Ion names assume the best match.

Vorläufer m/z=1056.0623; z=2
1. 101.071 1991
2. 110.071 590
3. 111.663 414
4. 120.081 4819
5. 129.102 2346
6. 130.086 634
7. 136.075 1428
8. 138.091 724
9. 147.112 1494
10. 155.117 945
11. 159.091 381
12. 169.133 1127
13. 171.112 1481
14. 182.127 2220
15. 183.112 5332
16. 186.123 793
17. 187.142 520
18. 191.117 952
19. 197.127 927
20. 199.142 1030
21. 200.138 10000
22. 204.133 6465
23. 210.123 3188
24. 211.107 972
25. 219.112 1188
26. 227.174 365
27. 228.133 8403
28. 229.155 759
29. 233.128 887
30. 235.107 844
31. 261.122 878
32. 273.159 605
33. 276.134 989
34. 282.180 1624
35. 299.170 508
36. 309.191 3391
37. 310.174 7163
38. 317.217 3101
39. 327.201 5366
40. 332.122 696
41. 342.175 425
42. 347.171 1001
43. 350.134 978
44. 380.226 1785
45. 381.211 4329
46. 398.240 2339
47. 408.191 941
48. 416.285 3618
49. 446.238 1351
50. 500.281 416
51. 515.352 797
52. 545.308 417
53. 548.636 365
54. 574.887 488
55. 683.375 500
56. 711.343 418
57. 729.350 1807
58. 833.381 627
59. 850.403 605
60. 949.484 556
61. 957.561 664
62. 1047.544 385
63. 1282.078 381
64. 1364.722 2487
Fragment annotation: 200.138 is a2; 228.133 is b2; 310.174 is b3-NH3; 204.133 is y2; 327.201 is b3; 120.081 is immonium F; 381.211 is b4-NH3; 416.285 is y4; 309.191 is b3-H2O; 210.123 is b2-H2O; 317.217 is y3; 129.102 is y1-H2O; 398.240 is b4; 101.071 is a1; 729.350 is b7-H2O; 380.226 is b4-H2O; 147.112 is y1; 171.112 is internal-VA; 136.075 is immonium Y; 219.112 is internal-AF; 199.142 is internal-VV; 350.134 is internal-FSD; 211.107 is b2-NH3; 191.117 is internal-AF-CO; 408.191 is internal-PYF; 233.128 is internal-PY-CO; 261.122 is internal-PY; 235.107 is internal-FS; 515.352 is y5; 186.123 is y2-H2O; 332.122 is internal-FSD-H2O; 957.561 is y9; 130.086 is y1-NH3; 342.175 is internal-NNL; 545.308 is b5; 1047.544 is precursor-NH3(2+)
Likeliest peptide: QVVAFSDPYFTNNLVVIGK
ID confidence: firm
Modified residues: none; Calculated mass: 2110.1099 Da; Precursor error: +0.1 ppm; Matched intensity: 76%; Cleavages seen: 10 of 18; Measured neutral mass: 2110.110 Da; Stretches of unproven order: Q1-V2, S6-F10, T11-L14

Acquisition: Digest: trypsin. The instrument was Q Exactive. Where isotope peaks gave a fragment's charge, it was converted to its singly charged m/z.